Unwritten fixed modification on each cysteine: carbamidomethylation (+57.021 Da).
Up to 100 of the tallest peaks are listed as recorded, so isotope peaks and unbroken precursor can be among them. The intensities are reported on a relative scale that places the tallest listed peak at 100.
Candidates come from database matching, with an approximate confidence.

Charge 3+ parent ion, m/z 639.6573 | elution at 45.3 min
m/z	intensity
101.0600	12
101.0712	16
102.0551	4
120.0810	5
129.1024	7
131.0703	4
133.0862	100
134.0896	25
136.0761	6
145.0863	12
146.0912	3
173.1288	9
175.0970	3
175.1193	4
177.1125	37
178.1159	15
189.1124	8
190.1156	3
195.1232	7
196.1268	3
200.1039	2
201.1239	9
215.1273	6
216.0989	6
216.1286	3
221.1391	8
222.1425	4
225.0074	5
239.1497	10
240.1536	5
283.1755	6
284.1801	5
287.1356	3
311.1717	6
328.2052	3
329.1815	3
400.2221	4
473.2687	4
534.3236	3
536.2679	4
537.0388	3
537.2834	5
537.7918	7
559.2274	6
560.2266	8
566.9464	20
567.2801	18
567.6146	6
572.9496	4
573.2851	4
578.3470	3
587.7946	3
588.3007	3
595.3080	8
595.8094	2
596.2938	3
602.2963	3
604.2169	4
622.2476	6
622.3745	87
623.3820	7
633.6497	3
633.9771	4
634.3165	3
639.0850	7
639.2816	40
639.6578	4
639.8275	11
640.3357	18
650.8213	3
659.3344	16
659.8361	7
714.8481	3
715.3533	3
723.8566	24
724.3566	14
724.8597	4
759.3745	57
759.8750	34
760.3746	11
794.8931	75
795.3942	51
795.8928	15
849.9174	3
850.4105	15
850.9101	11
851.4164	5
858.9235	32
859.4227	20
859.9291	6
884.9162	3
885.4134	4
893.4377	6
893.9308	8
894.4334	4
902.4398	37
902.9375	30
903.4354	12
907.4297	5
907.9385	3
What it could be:
  LSQAAEQDEMRLELQR (very strong)
Modified residues: none
Formula: C78H133N25O29S
Mass error: +4.1 ppm
Backbone bonds with an ion: 10 of 15
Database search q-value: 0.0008
Protein: Somatostatin (SST, P61278)
Residues: 73-88
Ions assigned:
y13^2 794.8931
y12^2 759.3745
y13^2+i 795.3942
y15^2 902.4398
y12^2+i 759.8750
y14^2 858.9235
y15^2+i 902.9375
y11^2 723.8566
y14^2+i 859.4227
Imm-Q 101.0712
y10^2 659.3344
y13^2+2i 795.8928
y14-NH3^2 850.4105
y11^2+i 724.3566
y15^2+2i 903.4354
y12^2+2i 760.3746
y14-NH3^2+i 850.9101
a2 173.1288
b2 201.1239
y9^2 595.3080
y15-NH3^2 893.9308
y8^2 537.7918
y10^2+i 659.8361
y14^2+2i 859.9291
internal SQ 216.0989
y15-H2O^2 893.4377
b3-H2O 311.1717
y14-NH3^2+2i 851.4164
y11^2+2i 724.8597
prec^3 639.6578
y1 175.1193
y7^2 473.2687
prec-NH3^3 633.9771
Imm-E 102.0551
b4 400.2221
y15-NH3^2+i 894.4334
y14^3 572.9496
y14^3+i 573.2851
y14-H2O^2 849.9174
y11-H2O^2 714.8481
internal SQA 287.1356
b3 329.1815
prec-H2O^3 633.6497
y10-NH3^2 650.8213
prec-NH3^3+i 634.3165
y11-H2O^2+i 715.3533
internal QA 200.1039
y9^2+i 595.8094

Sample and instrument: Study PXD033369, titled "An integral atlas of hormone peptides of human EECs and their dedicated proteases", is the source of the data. Biological source: Homo sapiens. Conditions of this sample: genotype: wild type. The workflow contained no protease digestion step. Tandem mass spectra were obtained on Orbitrap Exploris 480.